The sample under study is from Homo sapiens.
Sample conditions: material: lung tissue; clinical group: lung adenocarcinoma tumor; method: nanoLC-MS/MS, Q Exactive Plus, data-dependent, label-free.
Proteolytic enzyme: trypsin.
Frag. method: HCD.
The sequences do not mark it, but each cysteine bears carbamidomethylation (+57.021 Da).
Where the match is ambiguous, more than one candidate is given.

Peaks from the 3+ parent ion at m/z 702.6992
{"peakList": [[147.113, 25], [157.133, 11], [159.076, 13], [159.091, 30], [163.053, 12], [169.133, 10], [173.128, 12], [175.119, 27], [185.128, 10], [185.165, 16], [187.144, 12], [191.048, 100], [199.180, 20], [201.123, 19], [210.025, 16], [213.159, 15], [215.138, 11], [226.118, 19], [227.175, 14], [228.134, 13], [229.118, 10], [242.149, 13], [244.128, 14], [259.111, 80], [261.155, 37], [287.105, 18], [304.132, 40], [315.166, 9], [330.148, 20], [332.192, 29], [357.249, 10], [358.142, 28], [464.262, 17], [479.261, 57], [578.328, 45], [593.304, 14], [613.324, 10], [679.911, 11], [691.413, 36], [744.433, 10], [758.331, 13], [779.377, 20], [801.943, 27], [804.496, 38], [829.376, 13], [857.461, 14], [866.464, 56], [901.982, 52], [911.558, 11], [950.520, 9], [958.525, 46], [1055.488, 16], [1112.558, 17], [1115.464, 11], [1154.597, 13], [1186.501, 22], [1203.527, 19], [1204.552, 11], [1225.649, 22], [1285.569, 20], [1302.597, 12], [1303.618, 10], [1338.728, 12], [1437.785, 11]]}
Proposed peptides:
1) [Carbamyl]-M[Oxidation]LAEDELRDAVLLVFANK	firm, 99%
Mods: carbamylation on the N-terminus and oxidation on M1
Elemental formula: C92H152N24O30S
Explained intensity: 59%
Precursor neutral mass: 2105.076 Da
Order not shown by the fragments: L7-A10
Assignments: y1 at 147.113; y2 at 261.155; y3 at 332.192; y4 at 479.261; y5 at 578.328; y6 at 691.413; y7 at 804.496; y12++ at 679.911; y13++ at 744.433; y14++ at 801.943; y15++ at 866.464; y16++ at 901.982; y17++ at 958.525; b1 at 191.048; b2 at 304.132; b10 at 1203.527; b11 at 1302.597; y2-NH3 at 244.128; y3-NH3 at 315.166; y15-H2O++ at 857.461; b9-NH3 at 1115.464; b10-NH3 at 1186.501; b11-NH3 at 1285.569; a1 at 163.053; internal LA-CO at 157.133; internal LA at 185.128; internal VL-CO at 185.165; internal LL-CO at 199.180; internal VL at 213.159; internal LL at 227.175